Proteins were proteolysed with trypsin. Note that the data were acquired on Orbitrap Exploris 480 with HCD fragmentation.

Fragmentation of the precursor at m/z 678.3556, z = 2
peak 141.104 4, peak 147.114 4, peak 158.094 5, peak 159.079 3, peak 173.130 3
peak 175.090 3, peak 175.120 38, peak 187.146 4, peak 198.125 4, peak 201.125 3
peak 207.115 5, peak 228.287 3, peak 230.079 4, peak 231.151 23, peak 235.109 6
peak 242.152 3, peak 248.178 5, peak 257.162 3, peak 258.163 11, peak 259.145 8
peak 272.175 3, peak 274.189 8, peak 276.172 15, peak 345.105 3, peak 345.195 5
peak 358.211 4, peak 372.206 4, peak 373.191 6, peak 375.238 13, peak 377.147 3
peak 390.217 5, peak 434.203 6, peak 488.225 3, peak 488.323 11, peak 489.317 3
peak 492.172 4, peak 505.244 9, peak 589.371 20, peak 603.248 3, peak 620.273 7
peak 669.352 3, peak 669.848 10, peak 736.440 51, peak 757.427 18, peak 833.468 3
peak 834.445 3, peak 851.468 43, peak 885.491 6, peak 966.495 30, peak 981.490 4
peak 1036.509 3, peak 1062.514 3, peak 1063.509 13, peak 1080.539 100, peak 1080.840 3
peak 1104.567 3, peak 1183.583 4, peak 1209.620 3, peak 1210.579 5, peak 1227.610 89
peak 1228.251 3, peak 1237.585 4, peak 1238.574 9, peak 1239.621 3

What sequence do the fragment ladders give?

In neutral form, the 2+ precursor at m/z 678.3556 has a mass of 1354.697 Da.

For the y series, read from the C-terminus and start from water plus a proton (19.018):
y1 175.120: +156.102 = R
y2 274.189: +99.069 = V
y3 375.238: +101.049 = T
y4 488.323: +113.085 = L/I
y5 589.371: +101.048 = T
y6 736.440: +147.069 = F
y7 851.468: +115.028 = D
y8 966.495: +115.027 = D
y9 1080.539: +114.044 = N
y10 1227.610: +147.071 = F
From the last y ion up to MH+: 128.09 = K

b ions in order from the N-terminus, measured from a proton (1.007):
b2 276.172: +275.165 = tentatively F + K, order unknown
b3 390.217: +114.045 = N
b4 505.244: +115.027 = D
b5 620.273: +115.029 = D

Calculated mass 1354.688 Da; matched peptide KFNDDFTLTVR. The masses do not tell L from I, so that choice is not read from the ladders.

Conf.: near certain, 99%
Assignments: y1-NH3 (158.09); int(TV-CO) (173.13); y1 (175.12); int(TV) (201.13); int(ND) (230.08); a2 (248.18); y2-NH3 (257.16); b2-H2O (258.16); b2-NH3 (259.15); y2 (274.19); b2 (276.17); int(NDD) (345.11); y3-NH3 (358.21); b3-H2O (372.21); b3-NH3 (373.19); y3 (375.24); int(FND) (377.15); b3 (390.22); y4 (488.32); b4 (505.24); y5 (589.37); b5-NH3 (603.25); b5 (620.27); precursor-H2O++ (669.35); precursor-NH3++ (669.85); y6 (736.44); y7-NH3 (834.45); y7 (851.47); y8 (966.50); y9-NH3 (1063.51); y9 (1080.54); y10-NH3 (1210.58); y10 (1227.61)